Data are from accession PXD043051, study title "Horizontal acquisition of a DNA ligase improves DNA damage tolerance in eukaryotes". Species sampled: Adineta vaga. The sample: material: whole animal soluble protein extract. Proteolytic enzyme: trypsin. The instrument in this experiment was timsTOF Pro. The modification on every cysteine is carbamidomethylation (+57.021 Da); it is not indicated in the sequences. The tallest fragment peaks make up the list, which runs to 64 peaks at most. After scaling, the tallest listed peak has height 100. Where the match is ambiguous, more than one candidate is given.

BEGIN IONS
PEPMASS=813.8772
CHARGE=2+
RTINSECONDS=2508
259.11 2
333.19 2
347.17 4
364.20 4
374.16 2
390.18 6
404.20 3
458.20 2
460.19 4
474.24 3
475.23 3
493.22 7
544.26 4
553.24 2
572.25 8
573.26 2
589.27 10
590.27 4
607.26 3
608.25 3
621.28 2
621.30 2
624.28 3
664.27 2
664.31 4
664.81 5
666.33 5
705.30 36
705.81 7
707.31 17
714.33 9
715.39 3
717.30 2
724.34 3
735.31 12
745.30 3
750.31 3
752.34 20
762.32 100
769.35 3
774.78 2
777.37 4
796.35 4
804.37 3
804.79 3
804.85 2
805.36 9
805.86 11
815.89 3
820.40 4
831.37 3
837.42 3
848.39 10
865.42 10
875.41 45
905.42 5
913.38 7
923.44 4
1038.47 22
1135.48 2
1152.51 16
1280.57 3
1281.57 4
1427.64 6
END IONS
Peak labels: {"333.19": "y3", "347.17": "b3", "390.18": "internal FQN", "458.20": "b4-NH3", "475.23": "b4", "493.22": "y4", "553.24": "internal FQNY", "572.25": "b5-NH3", "589.27": "b5", "608.25": "y5", "705.30": "y6", "705.81": "y12-NH3++", "714.33": "y12++", "724.34": "a6", "735.31": "b6-NH3", "745.30": "y7-NH3", "752.34": "b6", "762.32": "y7", "769.35": "y13-H2O++", "805.36": "parent-NH3++", "805.86": "parent-NH3++ 13C", "837.42": "a7", "848.39": "b7-NH3", "865.42": "b7", "875.41": "y8", "905.42": "b8-NH3", "1038.47": "y9", "1135.48": "y10-NH3", "1152.51": "y10", "1280.57": "y11", "1281.57": "y11 13C", "1427.64": "y12"}
Plausible peptides:
1. AQFQNYLGPDCTGR - near certain
Mods: only the fixed ones | Formula: C69H103N21O23S | Monoisotopic mass: 1625.7256 Da | Mass error: +8.7 ppm | Explained intensity: 76% | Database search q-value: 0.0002 | Source protein: Uncharacterized protein (EDS130_LOCUS19524, A0A814NEZ3) | Neutral mass: 1625.740 Da